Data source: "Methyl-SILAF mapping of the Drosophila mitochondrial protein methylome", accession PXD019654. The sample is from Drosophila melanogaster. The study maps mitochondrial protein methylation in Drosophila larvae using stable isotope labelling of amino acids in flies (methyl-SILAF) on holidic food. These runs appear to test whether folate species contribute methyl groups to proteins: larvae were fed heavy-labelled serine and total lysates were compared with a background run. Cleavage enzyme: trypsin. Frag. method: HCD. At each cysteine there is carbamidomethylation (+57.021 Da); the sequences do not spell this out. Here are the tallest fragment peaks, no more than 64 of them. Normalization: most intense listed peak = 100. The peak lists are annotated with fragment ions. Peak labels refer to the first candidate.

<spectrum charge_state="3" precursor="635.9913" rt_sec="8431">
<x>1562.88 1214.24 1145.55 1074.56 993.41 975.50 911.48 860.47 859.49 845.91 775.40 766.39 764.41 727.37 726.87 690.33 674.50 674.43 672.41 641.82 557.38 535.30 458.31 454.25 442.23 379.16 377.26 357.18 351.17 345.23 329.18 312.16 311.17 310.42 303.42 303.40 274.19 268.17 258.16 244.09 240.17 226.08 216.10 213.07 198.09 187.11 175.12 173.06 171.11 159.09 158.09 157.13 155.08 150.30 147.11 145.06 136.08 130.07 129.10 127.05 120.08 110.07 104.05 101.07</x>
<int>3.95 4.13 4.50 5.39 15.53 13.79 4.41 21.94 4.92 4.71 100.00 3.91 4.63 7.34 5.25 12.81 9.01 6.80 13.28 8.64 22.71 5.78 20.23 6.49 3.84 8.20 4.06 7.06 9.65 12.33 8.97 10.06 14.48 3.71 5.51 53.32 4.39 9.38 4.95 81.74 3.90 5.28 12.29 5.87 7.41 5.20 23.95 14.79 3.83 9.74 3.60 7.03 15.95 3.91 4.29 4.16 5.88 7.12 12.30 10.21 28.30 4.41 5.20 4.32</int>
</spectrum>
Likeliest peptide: none found